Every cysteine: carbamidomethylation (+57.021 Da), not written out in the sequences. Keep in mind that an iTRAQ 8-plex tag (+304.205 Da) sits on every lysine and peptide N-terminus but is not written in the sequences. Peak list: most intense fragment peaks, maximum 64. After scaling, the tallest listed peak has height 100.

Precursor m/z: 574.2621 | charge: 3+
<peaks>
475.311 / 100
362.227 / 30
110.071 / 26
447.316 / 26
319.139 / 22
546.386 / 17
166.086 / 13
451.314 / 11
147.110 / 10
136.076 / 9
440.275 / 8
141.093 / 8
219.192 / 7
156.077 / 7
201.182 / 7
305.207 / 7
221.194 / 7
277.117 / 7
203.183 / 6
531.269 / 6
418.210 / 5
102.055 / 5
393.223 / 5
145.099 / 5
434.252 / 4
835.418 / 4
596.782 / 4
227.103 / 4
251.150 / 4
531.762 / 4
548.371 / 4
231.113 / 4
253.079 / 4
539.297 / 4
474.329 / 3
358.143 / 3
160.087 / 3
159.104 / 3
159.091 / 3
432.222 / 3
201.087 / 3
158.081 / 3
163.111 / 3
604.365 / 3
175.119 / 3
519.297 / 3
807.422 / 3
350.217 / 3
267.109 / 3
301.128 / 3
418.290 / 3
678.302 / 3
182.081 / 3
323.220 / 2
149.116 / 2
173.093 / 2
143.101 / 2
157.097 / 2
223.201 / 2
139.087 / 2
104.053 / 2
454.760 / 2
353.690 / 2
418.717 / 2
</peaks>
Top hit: YTHEPEMYAEF
Match confidence: 0.50
Other possibilities: -
Matched peaks:
immonium H: 110.071
y1: 166.086
immonium Y: 136.076
a1: 440.275
y2-H2O: 277.117
b6(2+): 531.269
b4(2+): 418.210
immonium E: 102.055
b4: 835.418
b7(2+): 596.782
a4: 807.422
b8(2+): 678.302
immonium M: 104.053
b3(2+): 353.690

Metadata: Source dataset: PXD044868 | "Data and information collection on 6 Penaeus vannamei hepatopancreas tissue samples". Origin (species): Penaeus vannamei. Recorded for this sample: material: hepatopancreas; treatment: white spot syndrome virus infection; time: 12 h post infection. The proteins underwent trypsin digestion. The experiment used Q Exactive HF as its mass spectrometer.